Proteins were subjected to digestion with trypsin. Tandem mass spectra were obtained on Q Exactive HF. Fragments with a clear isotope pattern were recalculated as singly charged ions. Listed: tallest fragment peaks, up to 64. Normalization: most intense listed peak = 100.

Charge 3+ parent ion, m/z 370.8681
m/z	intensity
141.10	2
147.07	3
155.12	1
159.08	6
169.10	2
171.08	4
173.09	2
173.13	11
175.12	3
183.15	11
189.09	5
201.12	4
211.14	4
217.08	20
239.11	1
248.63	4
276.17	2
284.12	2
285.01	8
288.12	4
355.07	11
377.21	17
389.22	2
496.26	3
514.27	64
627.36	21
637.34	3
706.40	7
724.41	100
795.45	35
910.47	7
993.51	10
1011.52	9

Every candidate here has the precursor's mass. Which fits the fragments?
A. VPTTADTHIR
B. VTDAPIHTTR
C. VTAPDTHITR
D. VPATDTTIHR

Which one? B, VTDAPIHTTR. The number of matched b and y ions is 2 for A, 10 for B, 6 for C and 3 for D.

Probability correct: 99%
Ions assigned:
- internal-AP-CO, 141.10
- internal-AP, 169.10
- a2, 173.13
- y1, 175.12
- internal-PI-CO, 183.15
- internal-TD-CO, 189.09
- b2, 201.12
- internal-PI, 211.14
- internal-TD, 217.08
- internal-HT, 239.11
- y4-H2O 2+, 248.63
- y2, 276.17
- internal-DAP, 284.12
- internal-TDA, 288.12
- y3, 377.21
- y7-H2O 2+, 389.22
- y4-H2O, 496.26
- y4, 514.27
- y5, 627.36
- y6-H2O, 706.40
- y6, 724.41
- y7, 795.45
- y8, 910.47
- y9-H2O, 993.51
- y9, 1011.52